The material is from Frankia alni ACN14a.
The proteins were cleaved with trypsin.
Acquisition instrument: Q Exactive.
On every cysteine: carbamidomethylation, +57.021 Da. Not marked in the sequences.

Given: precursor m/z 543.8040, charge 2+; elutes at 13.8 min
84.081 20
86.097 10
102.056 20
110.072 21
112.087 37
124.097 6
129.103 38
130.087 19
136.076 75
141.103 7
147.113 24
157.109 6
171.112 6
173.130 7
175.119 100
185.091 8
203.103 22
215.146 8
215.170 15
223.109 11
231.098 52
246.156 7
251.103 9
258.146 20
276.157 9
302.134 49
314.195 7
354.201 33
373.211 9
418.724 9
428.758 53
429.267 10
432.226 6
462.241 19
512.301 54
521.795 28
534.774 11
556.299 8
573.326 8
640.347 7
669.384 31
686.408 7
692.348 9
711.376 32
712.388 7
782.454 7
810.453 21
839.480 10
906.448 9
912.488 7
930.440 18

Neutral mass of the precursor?
The m/z less the proton mass (1.00728), all multiplied by 2, is 1085.593 Da.

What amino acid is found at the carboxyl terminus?
Arginine, i.e. R.

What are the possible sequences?
TEAVLGANRR
Confidence: 99%

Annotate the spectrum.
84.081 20 ?
86.097 10 immonium L/I
102.056 20 immonium E
110.072 21 ?
112.087 37 immonium R-NH3
124.097 6 ?
129.103 38 ?
130.087 19 ?
136.076 75 ?
141.103 7 ?
147.113 24 ?
157.109 6 y1-H2O+
171.112 6 ?
173.130 7 ?
175.119 100 y1+
185.091 8 ?
203.103 22 a2+
215.146 8 ?
215.170 15 ?
223.109 11 ?
231.098 52 b2+
246.156 7 ?
251.103 9 ?
258.146 20 ?
276.157 9 ?
302.134 49 b3+
314.195 7 y2-NH3+
354.201 33 ?
373.211 9 ?
418.724 9 ?
428.758 53 y8++
429.267 10 ?
432.226 6 ?
462.241 19 ?
512.301 54 ?
521.795 28 ?
534.774 11 ?
556.299 8 y5-NH3+
573.326 8 y5+
640.347 7 ?
669.384 31 y6-NH3+
686.408 7 y6+
692.348 9 ?
711.376 32 ?
712.388 7 ?
782.454 7 ?
810.453 21 ?
839.480 10 y8-NH3+
906.448 9 ?
912.488 7 b9+
930.440 18 ?

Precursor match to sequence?
Compared with the calculated m/z (543.8044), the error amounts to -0.7 ppm.